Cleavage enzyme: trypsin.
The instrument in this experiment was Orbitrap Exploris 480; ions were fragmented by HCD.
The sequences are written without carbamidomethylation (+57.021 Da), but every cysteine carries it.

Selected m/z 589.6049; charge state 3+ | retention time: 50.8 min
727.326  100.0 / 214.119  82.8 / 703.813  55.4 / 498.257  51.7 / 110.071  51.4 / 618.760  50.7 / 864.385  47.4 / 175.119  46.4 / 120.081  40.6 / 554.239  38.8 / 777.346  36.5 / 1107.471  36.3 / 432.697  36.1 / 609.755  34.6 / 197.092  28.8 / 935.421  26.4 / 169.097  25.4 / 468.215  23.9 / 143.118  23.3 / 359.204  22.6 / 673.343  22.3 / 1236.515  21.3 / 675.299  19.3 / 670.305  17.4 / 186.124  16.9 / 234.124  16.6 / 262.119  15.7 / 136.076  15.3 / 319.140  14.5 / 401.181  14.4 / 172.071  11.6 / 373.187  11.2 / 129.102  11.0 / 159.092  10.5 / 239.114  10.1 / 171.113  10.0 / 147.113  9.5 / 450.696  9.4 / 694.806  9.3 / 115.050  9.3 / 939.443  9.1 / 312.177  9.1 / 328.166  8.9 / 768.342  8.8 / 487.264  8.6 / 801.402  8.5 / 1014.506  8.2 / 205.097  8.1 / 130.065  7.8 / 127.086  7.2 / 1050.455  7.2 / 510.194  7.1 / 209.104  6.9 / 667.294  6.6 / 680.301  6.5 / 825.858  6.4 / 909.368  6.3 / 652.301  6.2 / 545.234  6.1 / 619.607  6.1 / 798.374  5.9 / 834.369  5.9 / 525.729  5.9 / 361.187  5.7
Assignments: 727.33 = y6+; 214.12 = b2+; 703.81 = y13++; 498.26 = y3+; 110.07 = H immonium; 618.76 = y11++; 864.39 = y7+; 175.12 = y1+; 120.08 = F immonium; 554.24 = y10++; 777.35 = y14++; 1107.47 = y10+; 432.70 = y7++; 609.76 = y11-H2O++; 197.09 = b2-NH3+; 935.42 = y8+; 468.22 = y8++; 143.12 = internal GI-CO; 1236.52 = y11+; 675.30 = y12++; 670.31 = y5+; 186.12 = a2+; 234.12 = internal NF-CO; 262.12 = internal NF; 319.14 = internal NFG; 401.18 = b4-NH3+; 159.09 = W immonium; 171.11 = internal GI; 694.81 = y13-H2O++; 115.05 = internal GG; 312.18 = y2+; 768.34 = y14-H2O++; 205.10 = internal FG; 1050.46 = y9+; 209.10 = internal AH; 825.86 = y15-NH3++; 545.23 = y10-H2O++; 834.37 = y15++; 525.73 = y9++; 361.19 = b3+
Hits: {"VNFGIEGDAHGGDWHR": "99%"}
Molecular formula: C77H107N25O24
Monoisotopic mass: 1765.7921 Da
Mass error: +0.4 ppm
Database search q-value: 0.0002